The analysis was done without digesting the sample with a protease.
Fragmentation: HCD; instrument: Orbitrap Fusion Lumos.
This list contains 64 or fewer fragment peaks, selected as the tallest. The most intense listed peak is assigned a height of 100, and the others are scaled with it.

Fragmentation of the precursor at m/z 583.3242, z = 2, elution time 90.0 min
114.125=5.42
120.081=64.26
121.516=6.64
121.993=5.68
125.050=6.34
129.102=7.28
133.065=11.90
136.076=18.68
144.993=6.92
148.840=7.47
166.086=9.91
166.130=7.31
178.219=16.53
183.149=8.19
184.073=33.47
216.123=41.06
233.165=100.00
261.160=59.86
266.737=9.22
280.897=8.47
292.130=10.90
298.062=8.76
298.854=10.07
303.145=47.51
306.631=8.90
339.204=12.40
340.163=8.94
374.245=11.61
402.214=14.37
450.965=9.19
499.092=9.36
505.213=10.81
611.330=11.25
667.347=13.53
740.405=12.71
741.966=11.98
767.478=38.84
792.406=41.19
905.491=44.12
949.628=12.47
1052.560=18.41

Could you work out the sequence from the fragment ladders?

With m/z 583.3242 and charge 2+, the precursor has a neutral mass of 1164.634 Da.

Take water plus a proton (19.018) as the start and read the y series from the C-terminus:
y1 166.086: +147.068 = F
y2 303.145: +137.059 = H
y3 402.214: +99.069 = V
y? 792.406: +390.192 = a stretch of undetermined residues
y? 905.491: +113.085 = L/I
y? 1052.560: +147.069 = F
From the last y ion to the whole peptide (MH+): 113.08 = L/I

The b ladder begins at 1.007 (a proton) and is read from the N-terminus:
b2 261.160: +260.153 = a gap that could be F + L/I
b3 374.245: +113.085 = L/I

These steps get as far as LFL[gap 390.192]VHF, leaving the gaps open. L = Leu or Ile.

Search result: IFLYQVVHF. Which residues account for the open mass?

YQV weighs 390.190, for the gap of 390.192.
Its calculated mass is 1164.633 Da, and the precursor gives 1164.634.

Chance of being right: 0.99
Fragment ions: 166.086 [y1 +F]; 303.145 [y2 +H]; 402.214 [y3 +V]; 792.406 [y6 +YQV]; 905.491 [y7 +L]; 1052.560 [y8 +F]; 261.160 [b2 +IF]; 374.245 [b3 +L]; 233.165 [a2]; 292.130 [int YQ]; 120.081 [imm(F)]; 136.076 [imm(Y)]